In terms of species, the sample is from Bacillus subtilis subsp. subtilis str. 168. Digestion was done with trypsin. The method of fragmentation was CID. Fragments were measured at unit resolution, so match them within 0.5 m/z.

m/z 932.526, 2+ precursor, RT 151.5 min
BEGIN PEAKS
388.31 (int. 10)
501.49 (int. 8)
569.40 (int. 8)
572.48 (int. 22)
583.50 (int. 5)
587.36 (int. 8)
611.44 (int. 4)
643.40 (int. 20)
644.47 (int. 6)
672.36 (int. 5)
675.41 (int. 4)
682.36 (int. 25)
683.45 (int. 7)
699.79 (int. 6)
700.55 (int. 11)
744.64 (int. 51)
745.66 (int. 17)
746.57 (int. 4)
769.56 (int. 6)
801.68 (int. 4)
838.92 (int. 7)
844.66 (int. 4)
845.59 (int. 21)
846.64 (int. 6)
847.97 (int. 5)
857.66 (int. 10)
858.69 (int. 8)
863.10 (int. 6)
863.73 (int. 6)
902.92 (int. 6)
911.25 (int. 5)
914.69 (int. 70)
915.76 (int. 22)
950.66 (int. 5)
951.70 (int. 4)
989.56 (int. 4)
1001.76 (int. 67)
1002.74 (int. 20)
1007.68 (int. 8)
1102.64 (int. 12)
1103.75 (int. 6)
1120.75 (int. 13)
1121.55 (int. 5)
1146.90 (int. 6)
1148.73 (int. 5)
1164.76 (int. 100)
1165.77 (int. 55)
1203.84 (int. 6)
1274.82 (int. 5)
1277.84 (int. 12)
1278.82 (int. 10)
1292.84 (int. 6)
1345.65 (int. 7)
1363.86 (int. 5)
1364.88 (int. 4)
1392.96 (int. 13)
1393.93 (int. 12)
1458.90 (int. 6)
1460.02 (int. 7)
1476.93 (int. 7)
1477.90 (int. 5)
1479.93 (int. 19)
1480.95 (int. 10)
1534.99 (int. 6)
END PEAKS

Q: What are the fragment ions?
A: 388.31 y4; 501.49 y5 +I; 572.48 y6 +A; 643.40 y7 +A; 744.64 y8 +T; 857.66 y9 +I; 914.69 y10 +G; 1001.76 y11 +S; 1164.76 y12 +Y; 1277.84 y13 +I; 1392.96 y14 +D; 1479.93 y15 +S; 587.36 b6; 700.55 b7 +I; 950.66 b9 +YS; 1007.68 b10 +G; 1120.75 b11 +I; 1292.84 b13 +TA; 1363.86 b14 +A; 1476.93 b15 +I; 1146.90 y12-H2O; 569.40 b6-H2O; 682.36 b7-H2O; 845.59 b8-H2O; 989.56 b10-H2O; 1102.64 b11-H2O; 1203.84 b12-H2O; 1274.82 b13-H2O; 1458.90 b15-H2O; 644.47 y7 isotope; 745.66 y8 isotope; 846.64 b8-H2O isotope; 915.76 y10 isotope; 1002.74 y11 isotope; 1103.75 b11-H2O isotope; 1165.77 y12 isotope; 1278.82 y13 isotope; 1364.88 b14 isotope; 1393.93 y14 isotope; 1477.90 b15 isotope; 1480.95 y15 isotope

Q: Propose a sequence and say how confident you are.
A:
- VATLSDIYSGITAAIGALK | very strong